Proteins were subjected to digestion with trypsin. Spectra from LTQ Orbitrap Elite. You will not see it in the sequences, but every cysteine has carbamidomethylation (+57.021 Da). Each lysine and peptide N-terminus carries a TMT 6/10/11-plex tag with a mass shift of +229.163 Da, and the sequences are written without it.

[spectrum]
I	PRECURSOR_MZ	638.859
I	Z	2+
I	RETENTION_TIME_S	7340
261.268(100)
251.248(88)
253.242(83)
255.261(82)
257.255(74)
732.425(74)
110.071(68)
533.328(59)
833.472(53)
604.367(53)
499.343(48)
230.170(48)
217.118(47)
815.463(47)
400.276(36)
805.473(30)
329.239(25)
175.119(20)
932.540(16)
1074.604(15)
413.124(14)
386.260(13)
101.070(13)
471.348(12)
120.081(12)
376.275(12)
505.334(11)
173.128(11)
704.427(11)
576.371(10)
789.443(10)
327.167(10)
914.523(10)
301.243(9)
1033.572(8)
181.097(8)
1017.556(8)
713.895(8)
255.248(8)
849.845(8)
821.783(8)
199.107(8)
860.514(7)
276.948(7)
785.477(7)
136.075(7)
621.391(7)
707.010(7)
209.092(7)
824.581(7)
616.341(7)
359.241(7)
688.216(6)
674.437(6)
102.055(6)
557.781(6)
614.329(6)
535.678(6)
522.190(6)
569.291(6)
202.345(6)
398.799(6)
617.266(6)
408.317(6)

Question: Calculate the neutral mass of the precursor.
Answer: 1275.703 Da, from (m/z − 1.00728) × 2.

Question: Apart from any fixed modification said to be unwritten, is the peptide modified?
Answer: Nope.

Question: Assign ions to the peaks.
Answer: 101.070 [imm Q], 102.055 [y1-H2O], 120.081 [imm F], 199.107 [y2-H2O], 217.118 [y2], 230.170 [cleaved tag], 301.243 [a1], 327.167 [y3-H2O], 329.239 [b1], 386.260 [b2], 505.334 [a3], 533.328 [b3], 576.371 [a4], 604.367 [b4], 704.427 [a5], 732.425 [b5], 805.473 [a6], 815.463 [b6-H2O], 833.472 [b6], 914.523 [b7-H2O], 932.540 [b7]

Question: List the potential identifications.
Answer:
- VGFAQTVQPT [almost certain, 99%]

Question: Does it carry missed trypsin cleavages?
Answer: No missed cleavages.

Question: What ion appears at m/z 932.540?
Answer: The m/z 932.540 peak is b7, meaning the first 7 residues (VGFAQTV), charge 1+.